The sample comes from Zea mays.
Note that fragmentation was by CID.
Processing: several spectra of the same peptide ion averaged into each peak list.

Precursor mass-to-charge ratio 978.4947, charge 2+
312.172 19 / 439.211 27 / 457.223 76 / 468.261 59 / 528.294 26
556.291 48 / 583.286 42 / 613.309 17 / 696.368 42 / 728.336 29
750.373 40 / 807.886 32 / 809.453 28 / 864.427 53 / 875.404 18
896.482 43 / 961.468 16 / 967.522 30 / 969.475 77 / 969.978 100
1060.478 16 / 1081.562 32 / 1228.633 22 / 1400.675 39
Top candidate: EVLDVGDFNASLLDGVHR
Confidence in the match: high
PTMs: none | Theoretical neutral mass: 1954.9749 Da | Order not shown by the fragments: E1-V2, G15-V16, H17-R18
Explained peaks:
| m/z | ion |
|---|---|
| 312.17 | y(2) |
| 439.21 | b(4)-H2O |
| 457.22 | b(4) |
| 468.26 | y(4) |
| 528.29 | a(5) |
| 556.29 | b(5) |
| 583.29 | y(5) |
| 613.31 | b(6) |
| 696.37 | y(6) |
| 728.34 | b(7) |
| 750.37 | y(14) 2+ |
| 807.89 | y(15) 2+ |
| 809.45 | y(7) |
| 864.43 | y(16) 2+ |
| 875.40 | b(8) |
| 896.48 | y(8) |
| 967.52 | y(9) |
| 969.48 | precursor-H2O 2+ |
| 969.98 | precursor-NH3 2+ |
| 1060.48 | b(10) |
| 1081.56 | y(10) |
| 1228.63 | y(11) |
| 1400.68 | y(13) |